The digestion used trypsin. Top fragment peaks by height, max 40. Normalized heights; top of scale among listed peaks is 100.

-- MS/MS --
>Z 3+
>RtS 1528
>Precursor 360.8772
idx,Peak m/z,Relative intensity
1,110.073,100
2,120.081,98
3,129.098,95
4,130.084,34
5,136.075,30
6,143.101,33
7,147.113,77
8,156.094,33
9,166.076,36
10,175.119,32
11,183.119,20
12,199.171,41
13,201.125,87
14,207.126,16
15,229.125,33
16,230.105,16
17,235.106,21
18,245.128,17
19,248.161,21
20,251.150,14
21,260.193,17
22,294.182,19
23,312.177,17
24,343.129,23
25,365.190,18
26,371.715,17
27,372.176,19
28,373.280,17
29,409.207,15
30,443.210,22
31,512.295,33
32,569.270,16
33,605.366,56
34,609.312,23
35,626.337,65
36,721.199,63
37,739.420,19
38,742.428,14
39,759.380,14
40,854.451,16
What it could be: {"LLDLNSLHR": "high, 99%"}
Chemical formula: C47H81N15O14
Theoretical neutral mass: 1079.6087 Da
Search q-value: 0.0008
Stretches of unproven order: S6-L7
Matched peaks: 110.073 = imm H, 175.119 = y1, 312.177 = y2, 512.295 = y4, 609.312 = y5-NH3, 626.337 = y5, 739.420 = y6, 854.451 = y7